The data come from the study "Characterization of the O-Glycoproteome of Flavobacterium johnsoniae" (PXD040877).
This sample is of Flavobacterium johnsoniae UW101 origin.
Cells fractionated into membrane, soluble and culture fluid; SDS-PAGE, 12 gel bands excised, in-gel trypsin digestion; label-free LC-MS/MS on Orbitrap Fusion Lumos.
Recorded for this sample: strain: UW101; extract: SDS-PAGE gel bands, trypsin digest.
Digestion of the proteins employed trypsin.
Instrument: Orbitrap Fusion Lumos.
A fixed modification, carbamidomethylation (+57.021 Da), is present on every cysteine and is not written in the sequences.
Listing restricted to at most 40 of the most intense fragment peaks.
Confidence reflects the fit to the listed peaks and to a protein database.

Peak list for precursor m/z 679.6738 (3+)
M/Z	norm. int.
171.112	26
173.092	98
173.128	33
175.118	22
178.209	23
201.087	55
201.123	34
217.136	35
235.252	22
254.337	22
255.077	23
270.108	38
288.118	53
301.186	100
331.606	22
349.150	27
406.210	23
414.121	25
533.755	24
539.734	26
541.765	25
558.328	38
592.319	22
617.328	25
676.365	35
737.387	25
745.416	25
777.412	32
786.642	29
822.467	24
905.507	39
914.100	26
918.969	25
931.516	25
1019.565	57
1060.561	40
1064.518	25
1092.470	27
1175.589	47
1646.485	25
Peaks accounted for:
m/z 301.186: y3 +PGK
m/z 617.328: y6 +NTT
m/z 745.416: y7 +K
m/z 931.516: y9 +SV
m/z 1060.561: y10 +E
m/z 1175.589: y11 +D
m/z 918.969: y17^2
m/z 201.087: b2 +AE
m/z 288.118: b3 +S
m/z 270.108: b3-H2O
m/z 173.092: a2
m/z 173.128: internal SL-CO
m/z 201.123: internal SL
m/z 349.150: internal YNA
Proposed peptide: AESLYNALDESVKNTTPGK
Conf.: confident
PTMs: none; Formula: C87H141N23O33; Monoisotopic mass: 2036.0062 Da; Mass error: -3.3 ppm; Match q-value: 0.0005; Precursor neutral mass: 2036.000 Da